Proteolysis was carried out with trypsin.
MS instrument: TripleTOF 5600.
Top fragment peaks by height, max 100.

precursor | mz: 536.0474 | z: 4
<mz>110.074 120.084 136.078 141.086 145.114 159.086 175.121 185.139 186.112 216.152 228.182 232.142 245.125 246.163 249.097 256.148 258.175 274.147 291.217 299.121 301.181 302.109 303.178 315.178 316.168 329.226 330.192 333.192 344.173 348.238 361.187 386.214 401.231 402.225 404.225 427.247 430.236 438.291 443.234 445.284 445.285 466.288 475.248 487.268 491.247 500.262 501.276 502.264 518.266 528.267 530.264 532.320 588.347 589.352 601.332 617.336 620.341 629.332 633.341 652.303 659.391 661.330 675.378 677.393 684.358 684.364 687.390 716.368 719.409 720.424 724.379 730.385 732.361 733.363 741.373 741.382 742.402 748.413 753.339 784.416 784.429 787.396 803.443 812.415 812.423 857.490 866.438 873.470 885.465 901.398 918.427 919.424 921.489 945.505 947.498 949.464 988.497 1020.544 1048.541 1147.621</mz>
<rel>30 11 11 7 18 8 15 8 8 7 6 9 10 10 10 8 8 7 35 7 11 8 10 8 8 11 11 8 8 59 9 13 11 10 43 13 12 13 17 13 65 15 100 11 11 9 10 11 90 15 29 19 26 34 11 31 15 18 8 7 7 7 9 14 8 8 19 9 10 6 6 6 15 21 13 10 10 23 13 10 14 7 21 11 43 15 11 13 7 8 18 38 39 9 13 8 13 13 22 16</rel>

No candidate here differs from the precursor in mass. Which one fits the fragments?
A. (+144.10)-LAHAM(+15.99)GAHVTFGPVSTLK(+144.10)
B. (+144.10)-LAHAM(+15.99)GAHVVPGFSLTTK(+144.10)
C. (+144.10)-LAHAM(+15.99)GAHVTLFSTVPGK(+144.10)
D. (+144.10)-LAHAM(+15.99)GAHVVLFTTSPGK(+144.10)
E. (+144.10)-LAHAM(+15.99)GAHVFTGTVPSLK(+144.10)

Result: D, (+144.10)-LAHAM(+15.99)GAHVVLFTTSPGK(+144.10).

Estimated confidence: confident, 99%
Matched peaks: y(1) at 291.217; b(2) at 329.226; y(2) at 348.238; a(3) at 438.291; y(3) at 445.285; b(3) at 466.288; b(8)²⁺ at 475.248; y(4) at 532.320; y(10)-NH3²⁺ at 588.347; b(5) at 684.364; y(13)-H2O²⁺ at 720.424; b(6) at 741.382; a(7) at 784.429; b(7) at 812.423; a(8) at 921.489; b(8) at 949.464; b(9) at 1048.541; b(10) at 1147.621
Apparently also in the isolation window: (+144.10)-SATNVDADVLAAASR [z=3] - y(1) at 175.121; b(2) at 303.178; b(3) at 404.225; b(4) at 518.266; b(5) at 617.336; b(6) at 732.361; b(8) at 918.427